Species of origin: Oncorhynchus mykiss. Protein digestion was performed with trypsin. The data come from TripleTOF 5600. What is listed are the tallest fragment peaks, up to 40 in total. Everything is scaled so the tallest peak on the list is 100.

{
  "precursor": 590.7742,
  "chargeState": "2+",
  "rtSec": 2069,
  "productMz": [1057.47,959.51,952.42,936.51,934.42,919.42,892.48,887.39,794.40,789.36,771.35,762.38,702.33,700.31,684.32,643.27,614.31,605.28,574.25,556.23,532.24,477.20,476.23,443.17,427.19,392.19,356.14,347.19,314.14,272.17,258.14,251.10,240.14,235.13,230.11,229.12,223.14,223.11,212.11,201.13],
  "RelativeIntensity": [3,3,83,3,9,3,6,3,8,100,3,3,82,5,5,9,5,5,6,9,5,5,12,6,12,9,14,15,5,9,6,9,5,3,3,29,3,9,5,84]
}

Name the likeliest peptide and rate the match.
- DLYSPEEAEK | 99%

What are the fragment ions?
y7 at 789.36 | a2 at 201.13 | y8 at 952.42 | y6 at 702.33 | b2 at 229.12 | y3 at 347.19 | internal-PEE at 356.14 | y4 at 476.23 | b3 at 392.19 | internal-YS at 251.10 | internal-YS-CO at 223.11 | y8-H2O at 934.42 | y2-H2O at 258.14 | internal-SPEE at 443.17 | internal-YSPE at 477.20 | y6-H2O at 684.32 | y5 at 605.28 | y7-H2O at 771.35 | b8-H2O at 887.39

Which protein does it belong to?
protein O-GlcNAcase (ogal, A0A8K9V0W0), residues 65 to 74; the same sequence is also encoded elsewhere (other genes: 1).

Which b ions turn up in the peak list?
b2 and b3.